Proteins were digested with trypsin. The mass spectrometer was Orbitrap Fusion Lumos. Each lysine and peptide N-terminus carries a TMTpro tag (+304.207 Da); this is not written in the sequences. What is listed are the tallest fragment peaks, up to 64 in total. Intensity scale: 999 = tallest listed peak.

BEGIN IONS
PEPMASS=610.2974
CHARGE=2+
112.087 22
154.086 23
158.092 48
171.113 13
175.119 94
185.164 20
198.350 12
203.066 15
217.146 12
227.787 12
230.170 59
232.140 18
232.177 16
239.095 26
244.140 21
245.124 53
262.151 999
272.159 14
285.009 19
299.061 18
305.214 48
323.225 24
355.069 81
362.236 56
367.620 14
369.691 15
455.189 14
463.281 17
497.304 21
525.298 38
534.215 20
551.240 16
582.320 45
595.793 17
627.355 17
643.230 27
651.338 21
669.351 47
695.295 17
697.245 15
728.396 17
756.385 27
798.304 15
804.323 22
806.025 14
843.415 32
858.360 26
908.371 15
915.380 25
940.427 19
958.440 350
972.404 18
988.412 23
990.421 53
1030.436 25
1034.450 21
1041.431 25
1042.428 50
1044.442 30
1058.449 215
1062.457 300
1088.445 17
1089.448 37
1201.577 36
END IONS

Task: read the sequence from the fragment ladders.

With m/z 610.2974 and charge 2+, the precursor has a neutral mass of 1218.580 Da.

y ladder, read from the C-terminal end, beginning with water plus a proton (19.018):
y1 175.119: +156.101 = R
y2 262.151: +87.032 = S
y ion 551.240: +289.089 = maybe C + W; order not shown
y ion 695.295: +144.055 = maybe G + S; order not shown
y ion 858.360: +163.065 = Y
MH+ minus the last y ion: 361.23 = G with the terminal +304.21

Reading the b ions from the N-terminus, with a proton (1.007) as the start:
b1 362.236: +361.229 = G with the terminal +304.21
b2 525.298: +163.062 = Y
b3 582.320: +57.022 = G
b4 669.351: +87.031 = S
b5 756.385: +87.034 = S
b6 843.415: +87.030 = S
b7 958.440: +115.025 = D
Gap from the last b ion to MH+ - H2O: 243.14 = maybe R + S; order not shown

For the matched peptide, GYGSSSDSR, the calculated mass is 1218.580 Da.

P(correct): 0.99
Annotation:
  175.119 y1
  262.151 y2
  551.240 y5
  695.295 y7
  858.360 y8
  362.236 b1
  525.298 b2
  582.320 b3
  669.351 b4
  756.385 b5
  843.415 b6
  958.440 b7
  158.092 y1-NH3
  244.140 y2-H2O
  245.124 y2-NH3
  534.215 y5-NH3
  651.338 b4-H2O
  940.427 b7-H2O
  497.304 a2
  203.066 int(SD)
  112.087 R-NH3 immonium
  305.214 cleaved tag